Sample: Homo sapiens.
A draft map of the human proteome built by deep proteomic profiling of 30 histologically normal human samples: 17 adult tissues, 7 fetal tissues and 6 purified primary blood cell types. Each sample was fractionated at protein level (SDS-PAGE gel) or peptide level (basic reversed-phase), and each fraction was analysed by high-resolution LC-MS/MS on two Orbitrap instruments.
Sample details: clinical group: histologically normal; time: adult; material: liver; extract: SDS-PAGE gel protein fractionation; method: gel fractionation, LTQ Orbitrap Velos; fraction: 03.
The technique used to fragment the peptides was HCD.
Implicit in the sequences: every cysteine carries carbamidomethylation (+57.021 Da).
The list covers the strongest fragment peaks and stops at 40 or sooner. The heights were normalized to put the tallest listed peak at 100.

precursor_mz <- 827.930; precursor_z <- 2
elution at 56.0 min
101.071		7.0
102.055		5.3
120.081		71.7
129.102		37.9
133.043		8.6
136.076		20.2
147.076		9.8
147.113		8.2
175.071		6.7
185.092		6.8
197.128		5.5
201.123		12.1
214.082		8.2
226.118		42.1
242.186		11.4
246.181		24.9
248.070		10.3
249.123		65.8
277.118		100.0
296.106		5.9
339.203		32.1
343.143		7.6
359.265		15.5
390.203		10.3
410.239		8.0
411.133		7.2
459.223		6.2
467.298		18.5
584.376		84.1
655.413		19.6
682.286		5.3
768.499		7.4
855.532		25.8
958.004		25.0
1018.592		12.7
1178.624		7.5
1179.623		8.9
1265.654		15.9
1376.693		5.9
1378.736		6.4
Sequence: FELSCYSLAPQIKV, 99%
Mods: only the fixed ones | Intensity explained: 83% | Bonds covered: 10 of 13 | Source protein: Argininosuccinate synthase (ASS1, P00966) | Location: 128-141 | Taxon: Homo sapiens | Order not fixed by the main ion series: F1-E2, P10-Q11, K13-V14
Annotation:
imm Q: 101.07
imm E: 102.06
imm F: 120.08
imm C(cam): 133.04
imm Y: 136.08
int(LS): 201.12
int(PQ): 226.12
int(IK): 242.19
y2: 246.18
int(SC): 248.07
a2: 249.12
b2: 277.12
int(PQI): 339.20
y3: 359.27
b3: 390.20
int(LAPQ): 410.24
int(SCY): 411.13
b4-H2O: 459.22
int(PQIK): 467.30
y5: 584.38
y6: 655.41
y7: 768.50
y8: 855.53
y9: 1018.59
y10: 1178.62
y10 M+1: 1179.62
y11: 1265.65
y12: 1378.74